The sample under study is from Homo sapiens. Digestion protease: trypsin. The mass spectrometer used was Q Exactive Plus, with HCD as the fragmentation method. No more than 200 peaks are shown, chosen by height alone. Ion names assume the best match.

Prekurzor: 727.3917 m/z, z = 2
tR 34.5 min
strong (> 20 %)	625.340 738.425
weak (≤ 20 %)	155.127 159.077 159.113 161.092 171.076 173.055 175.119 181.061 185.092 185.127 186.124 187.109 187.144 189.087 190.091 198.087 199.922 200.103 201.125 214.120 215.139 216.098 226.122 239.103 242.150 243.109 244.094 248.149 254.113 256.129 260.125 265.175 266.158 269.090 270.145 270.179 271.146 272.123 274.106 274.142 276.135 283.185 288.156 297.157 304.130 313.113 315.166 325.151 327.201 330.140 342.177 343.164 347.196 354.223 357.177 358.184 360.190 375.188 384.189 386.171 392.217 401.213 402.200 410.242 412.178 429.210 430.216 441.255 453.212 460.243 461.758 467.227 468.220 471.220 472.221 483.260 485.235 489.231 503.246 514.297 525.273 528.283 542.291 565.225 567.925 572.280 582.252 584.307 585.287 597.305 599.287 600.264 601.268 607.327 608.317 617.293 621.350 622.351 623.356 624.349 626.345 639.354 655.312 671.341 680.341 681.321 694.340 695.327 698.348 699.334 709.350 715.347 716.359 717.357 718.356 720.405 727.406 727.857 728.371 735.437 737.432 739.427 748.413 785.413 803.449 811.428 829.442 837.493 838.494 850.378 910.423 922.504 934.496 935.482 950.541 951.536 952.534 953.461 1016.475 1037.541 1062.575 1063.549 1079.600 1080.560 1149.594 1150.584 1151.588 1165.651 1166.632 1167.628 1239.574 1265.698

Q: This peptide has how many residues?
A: Its length is 14 residues.

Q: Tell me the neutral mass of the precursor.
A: M = (m/z − 1.00728) × 2 = 1452.769 Da.

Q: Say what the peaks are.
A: 155.13 y(1) +K[Label:13C(6)15N(2)], 283.19 y(2) +Q, 354.22 y(3) +A, 441.26 y(4) +S, 528.28 y(5) +S, 625.34 y(6) +P, 738.43 y(7) +I, 837.49 y(8) +V, 951.54 y(9) +N, 1079.60 y(10) +Q, 1166.63 y(11) +S, 1265.70 y(12) +V, 189.09 b(2) +TS, 288.16 b(3) +V, 375.19 b(4) +S, 503.25 b(5) +Q, 617.29 b(6) +N, 716.36 b(7) +V, 829.44 b(8) +I, 265.18 y(2)-H2O, 266.16 y(2)-NH3, 607.33 y(6)-H2O, 608.32 y(6)-NH3, 410.24 y(8)-H2O 2+, 1062.58 y(10)-NH3, 1149.59 y(11)-NH3, 624.35 y(12)-H2O 2+, 171.08 b(2)-H2O, 270.15 b(3)-H2O, 357.18 b(4)-H2O, 485.24 b(5)-H2O, 600.26 b(6)-NH3, 698.35 b(7)-H2O, 699.33 b(7)-NH3, 811.43 b(8)-H2O, 161.09 a(2), 159.08 int. SA, 159.11 int. SV-CO, 185.09 int. PS, 186.12 int. NV-CO, 187.11 int. SV, 198.09 int. SQ-H2O, 200.10 int. AQ, 214.12 int. NV, 216.10 int. SQ, 243.11 int. QN, 254.11 int. PSS-H2O, 256.13 int. SVS-H2O, 272.12 int. PSS, 274.14 int. SVS, 297.16 int. VSQ-H2O, 315.17 int. VSQ, 327.20 int. NVI, 330.14 int. SQN, 342.18 int. QNV, 343.16 int. PSSA, 402.20 int. SVSQ, 429.21 int. VSQN, 471.22 int. PSSAQ, 190.09 b(2) 13C, 271.15 b(3)-H2O 13C, 430.22 int. VSQN 13C, 472.22 int. PSSAQ 13C, 601.27 b(6)-NH3 13C, 626.35 y(6) 13C, 717.36 b(7) 13C, 718.36 b(7) 13C2, 739.43 y(7) 13C, 838.49 y(8) 13C, 952.53 y(9) 13C, 1167.63 y(11) 13C

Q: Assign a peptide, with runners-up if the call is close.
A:
  TSVSQNVIPSSAQK[Label:13C(6)15N(2)] [99%]